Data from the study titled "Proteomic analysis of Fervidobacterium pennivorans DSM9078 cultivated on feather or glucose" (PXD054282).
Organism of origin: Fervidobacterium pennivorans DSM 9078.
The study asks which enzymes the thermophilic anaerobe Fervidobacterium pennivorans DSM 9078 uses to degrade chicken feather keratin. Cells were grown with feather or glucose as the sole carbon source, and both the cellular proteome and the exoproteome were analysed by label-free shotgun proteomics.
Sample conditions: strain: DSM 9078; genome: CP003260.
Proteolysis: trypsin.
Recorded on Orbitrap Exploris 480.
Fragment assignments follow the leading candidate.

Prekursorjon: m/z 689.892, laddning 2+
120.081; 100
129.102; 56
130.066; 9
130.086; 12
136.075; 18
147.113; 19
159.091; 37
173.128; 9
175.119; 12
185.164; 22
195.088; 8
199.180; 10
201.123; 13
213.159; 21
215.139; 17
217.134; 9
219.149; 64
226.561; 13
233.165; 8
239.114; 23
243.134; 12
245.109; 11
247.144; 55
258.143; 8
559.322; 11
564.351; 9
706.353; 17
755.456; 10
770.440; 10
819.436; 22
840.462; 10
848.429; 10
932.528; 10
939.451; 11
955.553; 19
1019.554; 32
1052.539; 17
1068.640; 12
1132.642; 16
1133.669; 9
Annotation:
147.113  y1
559.322  y5
706.353  y6
819.436  y7
932.528  y8
1019.554  y9
1132.642  y10
247.144  b2
129.102  y1-18
130.086  y1-17
258.143  y2-17
955.553  y9-64
1068.640  y10-64
219.149  a2
173.128  internal-LS-28
201.123  internal-LS
120.081  imm(F)
Matches:
1. VFLSLIM[Oxidation]NGIQK - 0.99
PTMs: oxidation on M7
Formula: C63H107N15O17S
Theoretical neutral mass: 1377.7690 Da
Backbone bonds with an ion: 7 of 11
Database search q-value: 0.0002
Protein: Transcriptional regulator (Ferpe_0635, H9UB71)
Position in protein: 176-187